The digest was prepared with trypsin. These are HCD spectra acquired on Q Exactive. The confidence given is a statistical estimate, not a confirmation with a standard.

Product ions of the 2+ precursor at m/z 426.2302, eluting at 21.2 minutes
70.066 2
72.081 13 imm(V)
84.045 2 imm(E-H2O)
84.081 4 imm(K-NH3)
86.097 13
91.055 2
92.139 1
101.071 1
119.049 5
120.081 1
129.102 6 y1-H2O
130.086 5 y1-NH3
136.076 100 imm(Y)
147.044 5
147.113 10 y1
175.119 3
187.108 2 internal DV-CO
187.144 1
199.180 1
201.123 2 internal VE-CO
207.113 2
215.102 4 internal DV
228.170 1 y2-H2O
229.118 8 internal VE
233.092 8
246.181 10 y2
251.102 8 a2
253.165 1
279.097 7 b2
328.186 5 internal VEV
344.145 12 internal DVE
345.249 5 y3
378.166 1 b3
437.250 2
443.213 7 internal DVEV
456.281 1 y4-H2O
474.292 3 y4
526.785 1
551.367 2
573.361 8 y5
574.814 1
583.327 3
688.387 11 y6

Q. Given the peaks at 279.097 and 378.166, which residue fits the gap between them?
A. Observed 99.069, residue mass 99.068, matched to valine (V).

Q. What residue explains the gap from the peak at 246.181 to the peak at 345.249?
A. The gap equals 99.068 and corresponds to valine (V), which has a residue mass of 99.068.

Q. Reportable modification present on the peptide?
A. No modifications to list.

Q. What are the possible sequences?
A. YDVEVVK
Confidence: 0.99
Next best: none found

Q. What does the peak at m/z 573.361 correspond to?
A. You are looking at y5 at m/z 573.361, which corresponds to the last 5 residues (VEVVK), charge 1+.

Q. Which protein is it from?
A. Lipoprotein (Cthe_1098, A3DEF1, Acetivibrio thermocellus), residues 202 to 208.